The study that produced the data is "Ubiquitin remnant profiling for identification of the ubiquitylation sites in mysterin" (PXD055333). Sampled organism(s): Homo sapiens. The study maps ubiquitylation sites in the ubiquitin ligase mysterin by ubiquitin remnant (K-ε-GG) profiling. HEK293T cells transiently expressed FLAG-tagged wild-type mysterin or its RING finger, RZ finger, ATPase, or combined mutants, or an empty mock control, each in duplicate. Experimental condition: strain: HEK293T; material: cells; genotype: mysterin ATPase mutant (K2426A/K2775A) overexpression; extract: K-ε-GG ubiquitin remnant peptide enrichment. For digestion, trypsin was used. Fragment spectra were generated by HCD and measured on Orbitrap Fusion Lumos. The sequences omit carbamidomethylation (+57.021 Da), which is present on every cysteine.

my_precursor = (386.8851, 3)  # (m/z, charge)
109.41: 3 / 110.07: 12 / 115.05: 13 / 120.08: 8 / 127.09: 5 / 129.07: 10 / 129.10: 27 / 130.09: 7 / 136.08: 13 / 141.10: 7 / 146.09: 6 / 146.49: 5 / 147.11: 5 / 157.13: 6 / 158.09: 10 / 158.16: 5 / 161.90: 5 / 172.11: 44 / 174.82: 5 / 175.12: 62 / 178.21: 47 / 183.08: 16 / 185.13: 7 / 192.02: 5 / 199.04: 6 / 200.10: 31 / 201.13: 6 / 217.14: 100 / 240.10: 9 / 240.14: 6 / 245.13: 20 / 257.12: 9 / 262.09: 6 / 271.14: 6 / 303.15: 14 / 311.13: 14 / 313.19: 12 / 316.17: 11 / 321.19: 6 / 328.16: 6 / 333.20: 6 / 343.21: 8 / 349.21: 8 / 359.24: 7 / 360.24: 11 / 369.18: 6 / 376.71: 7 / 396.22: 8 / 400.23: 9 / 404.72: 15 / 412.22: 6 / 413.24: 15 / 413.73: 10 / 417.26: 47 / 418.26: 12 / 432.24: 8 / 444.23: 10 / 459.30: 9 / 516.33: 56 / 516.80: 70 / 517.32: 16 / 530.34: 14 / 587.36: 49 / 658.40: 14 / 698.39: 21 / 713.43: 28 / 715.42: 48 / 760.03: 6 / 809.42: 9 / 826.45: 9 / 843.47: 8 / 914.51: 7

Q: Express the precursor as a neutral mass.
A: The m/z less the proton mass (1.00728), all multiplied by 3, is 1157.633 Da.

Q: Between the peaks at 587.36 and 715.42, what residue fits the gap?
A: The residue matching the gap of 128.06 is glutamine (Q), residue mass 128.06.

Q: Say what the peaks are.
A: a2 = 217.14, y1 = 175.12, y3 = 516.33, y4 = 587.36, y5 = 715.42, y2 = 417.26, int AQ = 200.10, y5-NH3 = 698.39, b2 = 245.13, int LAQ = 313.19, b3 = 316.17, y1-NH3 = 158.09, b4 = 444.23, y6-NH3(2+) = 413.73, y2-NH3 = 400.23, y6-NH3 = 826.45, int QQ = 257.12, y6 = 843.47, int LA = 185.13, y7 = 914.51, int AQQ = 328.16, int LA-CO = 157.13

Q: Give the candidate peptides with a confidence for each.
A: MLAQQAVK[+114.0429]R
ID confidence: very high

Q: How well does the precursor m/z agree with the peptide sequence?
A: The calculated m/z comes out at 386.8852, for an error of -0.4 ppm.